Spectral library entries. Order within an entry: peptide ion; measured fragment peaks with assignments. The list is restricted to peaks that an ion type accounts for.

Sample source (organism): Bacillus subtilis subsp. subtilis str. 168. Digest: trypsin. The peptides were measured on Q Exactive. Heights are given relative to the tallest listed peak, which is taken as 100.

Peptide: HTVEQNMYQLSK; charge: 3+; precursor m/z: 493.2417
• 101.071 → 38 imm(Q)
• 104.053 → 56 imm(M)
• 110.072 → 72 imm(H)
• 129.102 → 100 y1-H2O
• 130.086 → 31 y1-NH3
• 136.076 → 67 imm(Y)
• 147.113 → 56 y1
• 234.145 → 55 y2
• 239.113 → 81 b2
• 338.182 → 49 b3
• 347.230 → 65 y3
• 467.225 → 68 b4
• 475.290 → 28 y4
• 595.277 → 34 b5
• 638.351 → 62 y5
• 709.331 → 48 b6
Estimated probability: 0.99

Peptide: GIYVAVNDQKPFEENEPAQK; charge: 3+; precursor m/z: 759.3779
• 101.072 → 4 imm(Q)
• 129.102 → 14 y1-H2O
• 130.087 → 2 y1-NH3
• 136.076 → 100 imm(Y)
• 143.118 → 40 a2
• 147.113 → 4 y1
• 169.098 → 2 int. PA
• 171.113 → 20 b2
• 186.124 → 2 int. VN-CO
• 214.118 → 2 int. VN
• 230.077 → 3 int. ND
• 235.144 → 24 int. YV-CO
• 244.093 → 4 int. DQ
• 257.161 → 6 y2-H2O
• 258.144 → 4 y2-NH3
• 263.139 → 13 int. YV
• 275.172 → 3 y2
• 297.156 → 5 int. PAQ
• 329.145 → 3 int. VND
• 334.176 → 40 b3
• 358.136 → 7 int. NDQ
• 400.183 → 4 int. AVND
• 433.245 → 6 b4
• 443.261 → 29 y4
• 457.206 → 3 int. VNDQ
• 476.288 → 3 a5
• 504.284 → 4 b5
• 554.296 → 1 y5-H2O
• 572.305 → 1 y5
• 686.347 → 4 y6
• 714.343 → 2 y12-NH3^2+
• 815.393 → 4 y7
• 837.389 → 3 y14^2+
• 944.429 → 3 y8
• 1091.505 → 1 y9
• 1170.538 → 4 y10-H2O
• 1188.554 → 45 y10
• 1316.658 → 3 y11
• 1772.848 → 6 y15
• 1843.883 → 13 y16
• 1942.951 → 4 y17
• 2106.023 → 3 y18
Estimated probability: 0.99

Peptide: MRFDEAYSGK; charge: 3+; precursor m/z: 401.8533
• 102.056 → 23 imm(E)
• 104.053 → 18 imm(M)
• 120.081 → 22 imm(F)
• 129.103 → 59 y1-H2O
• 130.087 → 41 y1-NH3
• 136.076 → 100 imm(Y)
• 147.113 → 62 y1
• 186.124 → 16 y2-H2O
• 187.108 → 5 y2-NH3
• 204.135 → 58 y2
• 207.114 → 12 int. AY-CO
• 217.082 → 4 int. DE-CO
• 227.619 → 9 y4^2+
• 235.109 → 5 int. AY
• 245.077 → 5 int. DE
• 271.123 → 23 b2-NH3
• 288.150 → 15 b2
• 291.167 → 100 y3
• 407.222 → 3 a3
• 419.202 → 16 int. RFD
• 436.221 → 8 y4-H2O
• 454.231 → 61 y4
• 525.269 → 15 y5
• 536.760 → 3 y9^2+
• 548.247 → 3 int. RFDE
• 550.246 → 73 b4
• 651.296 → 17 a5
• 679.288 → 60 b5
• 722.331 → 5 a6
• 750.327 → 20 b6
Estimated probability: 0.99